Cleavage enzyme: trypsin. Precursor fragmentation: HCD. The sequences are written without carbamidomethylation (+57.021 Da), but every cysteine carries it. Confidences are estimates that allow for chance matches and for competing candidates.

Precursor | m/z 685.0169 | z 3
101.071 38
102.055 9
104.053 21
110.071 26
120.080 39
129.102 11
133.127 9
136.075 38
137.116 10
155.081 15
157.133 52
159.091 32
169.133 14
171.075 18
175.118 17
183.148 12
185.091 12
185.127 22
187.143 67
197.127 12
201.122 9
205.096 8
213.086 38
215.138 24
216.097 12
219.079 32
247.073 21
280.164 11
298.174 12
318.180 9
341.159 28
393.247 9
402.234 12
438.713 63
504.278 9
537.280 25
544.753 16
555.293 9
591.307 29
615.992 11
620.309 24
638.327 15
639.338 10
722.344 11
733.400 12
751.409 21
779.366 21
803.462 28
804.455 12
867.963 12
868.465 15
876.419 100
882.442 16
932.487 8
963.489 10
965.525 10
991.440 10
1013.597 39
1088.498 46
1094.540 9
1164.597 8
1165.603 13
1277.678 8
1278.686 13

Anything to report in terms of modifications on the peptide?
No, none to report.

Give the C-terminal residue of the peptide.
Arginine, i.e. R.

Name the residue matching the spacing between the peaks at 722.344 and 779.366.
Subtraction gives 57.022, which matches the residue mass of glycine (G) (57.021).

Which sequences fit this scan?
TLPGWPVTLPDPGMSLTDR [high, 99%]

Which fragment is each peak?
| m/z | ion |
|---|---|
| 104.053 | immonium M |
| 155.081 | internal-PG |
| 159.091 | immonium W |
| 175.118 | y1 |
| 185.091 | internal-PD-CO |
| 187.143 | a2 |
| 197.127 | b2-H2O |
| 201.122 | internal-VT |
| 213.086 | internal-PD |
| 215.138 | b2 |
| 219.079 | internal-MS |
| 280.164 | internal-PVT-H2O |
| 298.174 | internal-PVT |
| 341.159 | internal-PGW |
| 438.713 | y8++ |
| 504.278 | y4 |
| 537.280 | b5-H2O |
| 544.753 | y10++ |
| 555.293 | b5 |
| 591.307 | y5 |
| 638.327 | internal-PGWPVT |
| 722.344 | y6 |
| 733.400 | b7-H2O |
| 751.409 | b7 |
| 779.366 | y7 |
| 876.419 | y8 |
| 991.440 | y9 |
| 1088.498 | y10 |

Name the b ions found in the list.
b2, b5 and b7.